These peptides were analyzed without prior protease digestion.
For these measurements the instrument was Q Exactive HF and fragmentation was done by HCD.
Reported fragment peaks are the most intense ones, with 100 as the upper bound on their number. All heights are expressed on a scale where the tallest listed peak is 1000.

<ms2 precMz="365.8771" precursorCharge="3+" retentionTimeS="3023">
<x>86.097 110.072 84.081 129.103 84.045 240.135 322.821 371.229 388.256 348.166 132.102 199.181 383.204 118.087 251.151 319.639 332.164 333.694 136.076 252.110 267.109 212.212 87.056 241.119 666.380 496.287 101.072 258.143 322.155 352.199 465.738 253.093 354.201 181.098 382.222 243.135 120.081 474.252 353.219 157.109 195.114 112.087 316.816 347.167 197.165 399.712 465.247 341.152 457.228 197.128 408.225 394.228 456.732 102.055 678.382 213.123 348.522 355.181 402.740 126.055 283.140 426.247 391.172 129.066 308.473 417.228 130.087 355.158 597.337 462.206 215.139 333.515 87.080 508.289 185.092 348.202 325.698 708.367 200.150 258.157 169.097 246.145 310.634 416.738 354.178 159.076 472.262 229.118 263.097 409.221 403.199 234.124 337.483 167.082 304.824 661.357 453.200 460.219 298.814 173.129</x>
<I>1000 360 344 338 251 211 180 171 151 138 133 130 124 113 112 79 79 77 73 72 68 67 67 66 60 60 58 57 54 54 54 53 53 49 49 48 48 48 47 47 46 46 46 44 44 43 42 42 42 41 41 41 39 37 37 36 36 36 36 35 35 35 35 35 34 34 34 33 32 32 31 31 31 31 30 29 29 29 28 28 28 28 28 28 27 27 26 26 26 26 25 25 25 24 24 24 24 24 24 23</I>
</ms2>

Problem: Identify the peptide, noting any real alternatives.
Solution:
1. KELQTLHNL, 99%

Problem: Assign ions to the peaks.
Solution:
86.097	imm. L/I
110.072	imm. H
84.081	imm. K-NH3
84.045	imm. E-H2O
240.135	b2-H2O
371.229	b3
132.102	y1
383.204	y3
87.056	imm. N
241.119	b2-NH3
496.287	y4
101.072	imm. Q
258.143	b2
352.199	int TLH
354.201	b3-NH3
474.252	b8-NH3^2
353.219	b3-H2O
102.055	imm. E
417.228	b7-NH3^2
597.337	y5
708.367	y6-NH3
246.145	y2
416.738	b7-H2O^2
229.118	y2-NH3